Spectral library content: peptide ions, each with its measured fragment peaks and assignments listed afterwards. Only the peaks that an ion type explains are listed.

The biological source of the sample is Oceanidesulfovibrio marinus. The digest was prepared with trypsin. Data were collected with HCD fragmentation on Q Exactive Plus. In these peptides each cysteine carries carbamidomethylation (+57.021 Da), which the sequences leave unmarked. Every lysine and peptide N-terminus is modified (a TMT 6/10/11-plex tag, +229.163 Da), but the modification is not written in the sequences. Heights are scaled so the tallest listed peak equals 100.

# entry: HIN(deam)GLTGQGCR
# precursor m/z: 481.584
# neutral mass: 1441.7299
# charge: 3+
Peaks
101.071 Th, 11 "imm. Q"
110.071 Th, 17 "imm. H"
112.087 Th, 7 "imm. R-NH3"
158.092 Th, 13 "y1-NH3"
159.076 Th, 10 "internal TG"
175.119 Th, 58 "y1"
184.118 Th, 11 "b1++"
230.170 Th, 28 "tag ion"
298.173 Th, 59 "b3++"
326.684 Th, 74 "b4++"
339.233 Th, 12 "a1"
367.228 Th, 100 "b1"
383.225 Th, 18 "b5++"
392.170 Th, 38 "y3"
424.744 Th, 12 "b6-H2O++"
503.202 Th, 10 "y4-NH3"
520.229 Th, 17 "y4"
560.223 Th, 8 "y5-NH3"
577.250 Th, 86 "y5"
595.338 Th, 19 "b3"
652.361 Th, 57 "b4"
678.298 Th, 70 "y6"
737.450 Th, 10 "a5"
765.443 Th, 12 "b5"
791.382 Th, 7 "y7"
848.403 Th, 25 "y8"
963.429 Th, 7 "y9"
END
Probability: 0.99